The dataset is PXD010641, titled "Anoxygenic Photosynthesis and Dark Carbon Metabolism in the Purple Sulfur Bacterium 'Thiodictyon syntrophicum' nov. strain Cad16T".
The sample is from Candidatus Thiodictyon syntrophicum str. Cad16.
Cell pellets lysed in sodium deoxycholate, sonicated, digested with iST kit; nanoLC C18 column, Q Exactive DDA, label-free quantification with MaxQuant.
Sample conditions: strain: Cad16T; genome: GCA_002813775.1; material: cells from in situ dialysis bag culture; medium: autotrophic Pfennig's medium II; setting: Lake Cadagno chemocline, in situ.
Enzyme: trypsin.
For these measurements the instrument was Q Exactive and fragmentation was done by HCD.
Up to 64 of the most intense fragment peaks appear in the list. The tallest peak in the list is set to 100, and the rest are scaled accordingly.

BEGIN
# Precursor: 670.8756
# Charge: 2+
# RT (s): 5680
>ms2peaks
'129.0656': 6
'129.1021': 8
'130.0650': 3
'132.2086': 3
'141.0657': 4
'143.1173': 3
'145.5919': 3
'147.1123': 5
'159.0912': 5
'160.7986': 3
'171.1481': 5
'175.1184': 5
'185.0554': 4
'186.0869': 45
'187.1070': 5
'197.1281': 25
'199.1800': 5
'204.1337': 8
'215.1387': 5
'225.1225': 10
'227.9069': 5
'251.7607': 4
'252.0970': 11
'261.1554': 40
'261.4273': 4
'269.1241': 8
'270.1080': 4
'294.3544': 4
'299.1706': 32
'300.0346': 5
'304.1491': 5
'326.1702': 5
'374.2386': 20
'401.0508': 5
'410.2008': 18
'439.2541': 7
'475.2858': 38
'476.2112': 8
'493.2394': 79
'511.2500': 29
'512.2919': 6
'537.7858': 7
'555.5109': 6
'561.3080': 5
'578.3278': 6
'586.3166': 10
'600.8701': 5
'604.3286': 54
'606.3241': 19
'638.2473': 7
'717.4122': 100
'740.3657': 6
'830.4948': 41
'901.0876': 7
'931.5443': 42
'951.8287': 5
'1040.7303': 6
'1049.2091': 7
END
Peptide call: [-17.0265]-QIGQTIIETLGGK, 0.99
PTMs: cyclisation to pyroglutamate on the N-terminus
Calculated monoisotopic mass: 1339.7347 Da
Explained intensity: 76%
Source protein: Ni/Fe hydrogenase subunit alpha (THSYN_09530, A0A2K8U6F4)
Taxon: Candidatus Thiodictyon
Precursor neutral mass: 1339.737 Da
Interpreted peaks: 147.1123 y(1) | 204.1337 y(2) | 261.1554 y(3) | 374.2386 y(4) | 475.2858 y(5) | 604.3286 y(6) | 717.4122 y(7) | 830.4948 y(8) | 931.5443 y(9) | 225.1225 b(2) | 410.2008 b(4) | 511.2500 b(5) | 129.1021 y(1)-H2O | 187.1070 y(2)-NH3 | 586.3166 y(6)-H2O | 493.2394 b(5)-H2O | 606.3241 b(6)-H2O | 197.1281 a(2) | 186.0869 internal-GQ | 215.1387 internal-TI | 299.1706 internal-IGQ